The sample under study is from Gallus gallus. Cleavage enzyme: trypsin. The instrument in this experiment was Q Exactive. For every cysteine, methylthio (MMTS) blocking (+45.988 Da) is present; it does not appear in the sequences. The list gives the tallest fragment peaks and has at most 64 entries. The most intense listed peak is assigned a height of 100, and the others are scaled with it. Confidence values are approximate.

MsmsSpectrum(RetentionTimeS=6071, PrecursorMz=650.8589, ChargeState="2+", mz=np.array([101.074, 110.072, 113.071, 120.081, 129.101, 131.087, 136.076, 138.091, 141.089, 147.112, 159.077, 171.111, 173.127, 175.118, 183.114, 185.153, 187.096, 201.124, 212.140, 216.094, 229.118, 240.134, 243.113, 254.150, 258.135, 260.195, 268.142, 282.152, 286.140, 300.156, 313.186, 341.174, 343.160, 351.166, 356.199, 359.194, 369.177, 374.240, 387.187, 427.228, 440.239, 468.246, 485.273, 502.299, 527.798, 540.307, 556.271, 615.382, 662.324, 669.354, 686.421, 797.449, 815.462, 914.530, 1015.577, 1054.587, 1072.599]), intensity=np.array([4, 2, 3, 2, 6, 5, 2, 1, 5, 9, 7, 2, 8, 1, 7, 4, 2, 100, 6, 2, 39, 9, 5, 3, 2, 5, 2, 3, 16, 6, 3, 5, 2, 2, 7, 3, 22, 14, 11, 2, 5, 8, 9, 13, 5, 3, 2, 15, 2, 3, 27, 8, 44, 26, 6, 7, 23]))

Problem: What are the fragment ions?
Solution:
y1 +K	147.112
y2 +L	260.195
y3 +N	374.240
y4 +Q	502.299
y5 +L	615.382
y6 +A	686.421
y7 +E	815.462
y8 +V	914.530
y9 +T	1015.577
y10 +G	1072.599
b2 +DL	229.118
b3 +G	286.140
b4 +T	387.187
y1-H2O	129.101
y4-NH3	485.273
y7-H2O	797.449
y10-H2O	1054.587
y10-H2O(2+)	527.798
b4-H2O	369.177
b5-H2O	468.246
a2	201.124
a4	359.194
int(GT)	159.077
int(LG)	171.111
int(VEA)	300.156
int(ALQ)	313.186
int(ALQN)	427.228

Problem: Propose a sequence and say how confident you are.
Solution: DLGTVEALQNLK - 99%

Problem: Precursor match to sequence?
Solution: m/z (calc) = 650.8590; error = -0.1 ppm.

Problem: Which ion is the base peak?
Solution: At m/z 201.124: a2, corresponding to the first 2 residues (DL), charge 1+, minus CO.

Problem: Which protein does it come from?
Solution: Acidic leucine-rich nuclear phosphoprotein 32 family member E (ANP32E, Q5F4A3), residues 102 to 113; the same sequence is also encoded elsewhere (other genes: 1).

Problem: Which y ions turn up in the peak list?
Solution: y1, y2, y3, y4, y5, y6, y7, y8, y9 and y10.